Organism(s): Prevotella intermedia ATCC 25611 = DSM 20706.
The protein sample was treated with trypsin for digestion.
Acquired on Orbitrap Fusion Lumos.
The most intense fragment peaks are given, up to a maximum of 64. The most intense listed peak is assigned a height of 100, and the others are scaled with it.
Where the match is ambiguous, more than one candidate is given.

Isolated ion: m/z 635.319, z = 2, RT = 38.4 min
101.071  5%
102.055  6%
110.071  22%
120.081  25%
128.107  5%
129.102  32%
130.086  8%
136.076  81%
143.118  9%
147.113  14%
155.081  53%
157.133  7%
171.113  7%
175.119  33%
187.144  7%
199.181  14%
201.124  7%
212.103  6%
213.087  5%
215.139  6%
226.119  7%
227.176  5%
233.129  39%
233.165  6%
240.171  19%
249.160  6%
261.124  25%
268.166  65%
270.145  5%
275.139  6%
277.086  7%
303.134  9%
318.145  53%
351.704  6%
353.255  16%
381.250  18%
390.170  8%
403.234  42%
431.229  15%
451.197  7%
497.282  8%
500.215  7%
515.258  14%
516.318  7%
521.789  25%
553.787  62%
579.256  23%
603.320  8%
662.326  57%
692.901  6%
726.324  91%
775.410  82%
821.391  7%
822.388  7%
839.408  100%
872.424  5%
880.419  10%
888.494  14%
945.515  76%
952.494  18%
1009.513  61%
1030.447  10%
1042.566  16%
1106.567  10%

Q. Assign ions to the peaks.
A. y1+ +R at 175.119 | y3+ +M(+15.99)E at 451.197 | y4+ +Q at 579.256 | y5+ +F at 726.324 | y6+ +I at 839.408 | y7+ +I at 952.494 | y8+ +G at 1009.513 | y9+ +P at 1106.567 | y9++ at 553.787 | b2+ +YP at 261.124 | b3+ +G at 318.145 | b4+ +I at 431.229 | y4-CH4SO+ at 515.258 | y5-CH4SO+ at 662.326 | y6-CH4SO+ at 775.410 | y6-H2O+ at 821.391 | y6-NH3+ at 822.388 | y7-CH4SO+ at 888.494 | y8-CH4SO+ at 945.515 | y9-CH4SO+ at 1042.566 | y9-CH4SO++ at 521.789 | a2+ at 233.129 | a4+ at 403.234 | precursor-CH4SO++ at 603.320 | internal-GI-CO at 143.118 | internal-PG at 155.081 | internal-GI at 171.113 | internal-II-CO at 199.181 | internal-II at 227.176 | internal-PGI at 268.166 | internal-M(+15.99)E at 277.086 | internal-PGII at 381.250 | imm Q at 101.071 | imm E at 102.055 | imm F at 120.081 | imm Y at 136.076

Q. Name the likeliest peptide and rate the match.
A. YPGIIFQM(+15.99)ER - 0.99

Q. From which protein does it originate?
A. Probable ATP-binding protein YbiT (CTM46_06335, A0A2D3LKL1), residues 306 to 315; the same sequence is also encoded elsewhere (other genes: 12).